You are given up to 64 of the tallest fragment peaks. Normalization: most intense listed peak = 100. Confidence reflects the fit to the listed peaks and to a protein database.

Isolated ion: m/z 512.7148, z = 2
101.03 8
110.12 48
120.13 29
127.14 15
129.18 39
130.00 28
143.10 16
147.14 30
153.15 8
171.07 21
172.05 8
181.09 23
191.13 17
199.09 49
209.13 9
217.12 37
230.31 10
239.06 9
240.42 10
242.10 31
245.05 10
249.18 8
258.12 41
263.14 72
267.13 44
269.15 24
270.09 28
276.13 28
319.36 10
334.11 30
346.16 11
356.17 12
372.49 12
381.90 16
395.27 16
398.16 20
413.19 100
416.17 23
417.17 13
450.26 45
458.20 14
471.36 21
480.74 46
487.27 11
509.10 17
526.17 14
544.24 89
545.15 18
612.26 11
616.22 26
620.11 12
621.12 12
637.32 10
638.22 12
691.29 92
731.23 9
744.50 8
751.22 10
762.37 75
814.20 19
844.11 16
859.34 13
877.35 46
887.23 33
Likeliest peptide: M[Oxidation]DAFMHEK (confidence 99%)
PTMs: oxidation on M1 | Elemental formula: C43H65N11O14S2 | Monoisotopic mass: 1023.4154 Da | Precursor mass error: -0.3 ppm | Explained intensity: 45% | Neutral mass: 1023.415 Da | Order not shown by the fragments: none
Fragment matches: 110.12 imm H, 120.13 imm F, 147.14 y1, 245.05 b2-H2O, 263.14 b2, 276.13 y2, 334.11 b3, 346.16 y5 2+, 381.90 y6 2+, 413.19 y3, 544.24 y4, 545.15 y4 M+1, 612.26 b5, 691.29 y5, 731.23 b6-H2O, 744.50 y6-H2O, 762.37 y6, 859.34 y7-H2O, 877.35 y7

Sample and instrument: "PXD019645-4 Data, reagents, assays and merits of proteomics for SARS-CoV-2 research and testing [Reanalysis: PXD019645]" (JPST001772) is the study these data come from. Peptides were produced with trypsin as the protease. Instrument = Orbitrap Fusion Lumos. Fragment m/z values are accurate only to about 0.5.